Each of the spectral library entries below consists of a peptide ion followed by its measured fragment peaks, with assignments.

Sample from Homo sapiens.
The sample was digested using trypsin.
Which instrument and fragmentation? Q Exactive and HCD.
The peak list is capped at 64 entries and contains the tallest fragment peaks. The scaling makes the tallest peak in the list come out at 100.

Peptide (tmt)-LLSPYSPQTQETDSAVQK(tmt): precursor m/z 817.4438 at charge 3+
175.119; 3 / 185.092; 3 "internal SP" / 195.076; 4
198.124; 3 "internal PQ-CO" / 212.103; 7 "internal QT-H2O" / 213.087; 8
217.082; 4 "internal TD" / 226.118; 33 "internal PQ" / 230.113; 16 "internal QT"
230.170; 51 "whole tag" / 239.095; 3 / 241.081; 4
248.180; 7 / 258.108; 8 "internal QE" / 286.103; 3
299.062; 3 / 309.155; 21 "internal PQT-H2O" / 310.140; 3
313.151; 3 "internal SPQ" / 315.260; 11 "a1" / 327.166; 18 "internal PQT"
342.130; 4 / 343.254; 35 "b1" / 359.156; 8 "internal TQE"
361.198; 25 / 376.276; 62 "y1" / 397.134; 2
414.199; 3 "internal SPQT" / 420.190; 3 / 428.344; 4 "a2"
437.213; 4 / 445.762; 4 / 455.224; 8 "internal PQTQ"
456.338; 48 "b2" / 485.285; 2 / 486.324; 8 "y2-H2O"
487.307; 16 "y2-NH3" / 503.332; 3 / 504.334; 79 "y2"
515.375; 6 "a3" / 525.360; 13 "b3-H2O" / 542.366; 3
543.370; 89 "b3" / 584.267; 3 "internal PQTQE" / 603.402; 65 "y3"
674.439; 27 "y4" / 761.472; 33 "y5" / 775.492; 23 "a5"
803.486; 53 "b5" / 862.524; 25 "a6" / 872.504; 23 "b6-H2O"
876.500; 22 "y6" / 889.518; 3 / 890.517; 100 "b6"
915.484; 3 / 977.546; 27 "y7" / 1087.638; 4 "a8"
1089.580; 3 / 1106.590; 15 "y8" / 1115.626; 15 "b8"
1216.673; 3 "b9" / 1234.653; 6 "y9" / 1335.697; 4 "y10"
1474.713; 3
P(correct): 99%

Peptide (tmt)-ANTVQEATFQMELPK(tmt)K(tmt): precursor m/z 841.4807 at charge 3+
120.081; 28 "imm(F)" / 138.055; 9 / 173.149; 4
175.119; 4 / 188.159; 5 / 204.087; 5
230.170; 80 "whole tag" / 248.180; 12 / 258.108; 17 "internal QE"
273.212; 12 "a1" / 276.134; 8 "internal FQ" / 284.124; 5
294.189; 4 / 301.207; 20 "b1" / 308.186; 7
372.215; 4 / 376.275; 42 "y1" / 386.260; 9
412.182; 4 / 415.249; 11 "b2" / 415.797; 31 "y3²⁺"
436.737; 20 / 472.339; 23 "y4²⁺" / 488.304; 12 "a3"
513.775; 12 / 516.299; 43 "b3" / 522.778; 10
571.342; 5 / 587.311; 10 / 587.370; 12 "a4"
602.383; 8 "y6²⁺" / 615.366; 55 "b4" / 652.341; 4
673.458; 11 / 674.464; 12 / 675.471; 17
733.534; 10 "y2" / 739.943; 5 "y8²⁺" / 743.426; 47 "b5"
746.880; 16 / 790.411; 10 / 829.582; 11
830.508; 4 / 830.586; 100 "y3" / 835.472; 4 "precursor-H2O³⁺"
872.469; 35 "b6" / 943.504; 19 "b7" / 943.664; 23 "y4"
1026.544; 22 "b8-H2O" / 1044.557; 27 "b8" / 1054.702; 4 "y5-H2O"
1072.715; 17 "y5" / 1165.065; 4 / 1173.606; 9 "b9-H2O"
1183.150; 13 / 1184.153; 16 / 1191.623; 10 "b9"
1203.756; 16 "y6" / 1319.676; 12 "b10" / 1331.807; 11 "y7"
1450.712; 5 "b11" / 1478.883; 5 "y8" / 1492.766; 9
1579.764; 11 "b12"
P(correct): 99%